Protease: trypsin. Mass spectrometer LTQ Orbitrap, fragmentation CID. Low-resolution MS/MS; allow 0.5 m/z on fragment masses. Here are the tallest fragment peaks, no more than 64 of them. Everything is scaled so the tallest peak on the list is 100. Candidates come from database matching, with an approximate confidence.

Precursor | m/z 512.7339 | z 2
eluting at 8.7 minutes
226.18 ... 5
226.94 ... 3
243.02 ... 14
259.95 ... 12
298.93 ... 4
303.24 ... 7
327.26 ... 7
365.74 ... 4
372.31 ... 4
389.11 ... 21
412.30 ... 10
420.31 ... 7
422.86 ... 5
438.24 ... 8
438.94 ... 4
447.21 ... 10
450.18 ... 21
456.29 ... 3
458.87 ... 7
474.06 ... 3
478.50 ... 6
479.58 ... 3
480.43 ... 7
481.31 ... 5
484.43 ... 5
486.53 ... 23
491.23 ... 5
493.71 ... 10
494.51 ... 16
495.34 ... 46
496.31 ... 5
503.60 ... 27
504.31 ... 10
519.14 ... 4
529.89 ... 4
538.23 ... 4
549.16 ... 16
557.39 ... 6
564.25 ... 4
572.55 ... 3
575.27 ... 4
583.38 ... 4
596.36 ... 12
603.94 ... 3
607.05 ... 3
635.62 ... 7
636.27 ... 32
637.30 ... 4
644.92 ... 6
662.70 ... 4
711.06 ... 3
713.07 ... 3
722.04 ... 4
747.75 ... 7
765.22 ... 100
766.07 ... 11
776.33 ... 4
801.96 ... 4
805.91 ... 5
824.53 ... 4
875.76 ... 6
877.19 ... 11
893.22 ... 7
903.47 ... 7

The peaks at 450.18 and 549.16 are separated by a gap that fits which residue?
Here the gap is 98.98, a match for valine (V) with its residue mass of 99.07.

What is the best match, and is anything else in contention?
1) MQESVM(+15.99)QR (high, 99%)

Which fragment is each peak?
243.02 b2-NH3, 259.95 b2, 303.24 y2, 389.11 b3, 438.24 y7-H2O^2, 447.21 y7^2, 450.18 y3, 503.60 precursor-H2O^2, 549.16 y4, 575.27 b5, 636.27 y5, 637.30 y5 M+1, 765.22 y6, 766.07 y6 M+1

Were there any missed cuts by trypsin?
No missed sites.

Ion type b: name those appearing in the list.
b2, b3 and b5.